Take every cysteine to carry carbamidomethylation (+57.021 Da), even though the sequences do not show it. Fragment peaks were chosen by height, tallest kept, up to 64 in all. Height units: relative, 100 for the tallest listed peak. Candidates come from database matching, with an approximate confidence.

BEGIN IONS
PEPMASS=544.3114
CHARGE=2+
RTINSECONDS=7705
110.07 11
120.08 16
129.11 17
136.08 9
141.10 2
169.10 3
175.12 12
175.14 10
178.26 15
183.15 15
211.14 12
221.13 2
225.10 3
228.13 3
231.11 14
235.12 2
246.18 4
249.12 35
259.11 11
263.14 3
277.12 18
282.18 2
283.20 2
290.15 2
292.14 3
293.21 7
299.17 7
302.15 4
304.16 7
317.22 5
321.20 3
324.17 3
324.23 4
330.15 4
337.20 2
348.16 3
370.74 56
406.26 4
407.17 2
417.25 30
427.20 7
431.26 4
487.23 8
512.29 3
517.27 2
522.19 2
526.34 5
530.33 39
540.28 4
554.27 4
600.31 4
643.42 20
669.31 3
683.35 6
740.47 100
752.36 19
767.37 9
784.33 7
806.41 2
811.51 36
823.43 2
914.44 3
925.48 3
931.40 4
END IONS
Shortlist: {"EFAPLIIER": "firm, 99%"}
Molecular formula: C51H82N12O14 | Calculated mass: 1086.6073 Da | Mass error: +0.8 ppm | Intensity explained: 67% | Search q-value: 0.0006 | Measured neutral mass: 1086.608 Da
Ions assigned: 175.12 y1; 304.16 y2; 417.25 y3; 530.33 y4; 643.42 y5; 740.47 y6; 370.74 y6 2+; 811.51 y7; 406.26 y7 2+; 277.12 b2; 348.16 b3; 259.11 b2-H2O; 330.15 b3-H2O; 427.20 b4-H2O; 540.28 b5-H2O; 249.12 a2; 141.10 internal AP-CO; 169.10 internal AP; 183.15 internal PL-CO; 211.14 internal PL; 282.18 internal APL; 324.23 internal PLI; 120.08 immonium F

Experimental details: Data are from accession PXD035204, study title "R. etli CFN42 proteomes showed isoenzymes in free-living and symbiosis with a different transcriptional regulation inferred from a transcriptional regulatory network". The origin of the sample is Rhizobium etli CFN 42. Sample conditions: strain: CFN42; material: free-living cells; setting: free-living culture; time: 6 h growth; medium: minimal medium with ammonium chloride and succinate. Digestion enzyme: trypsin. Instrument used: LTQ. Fragmentation used: HCD.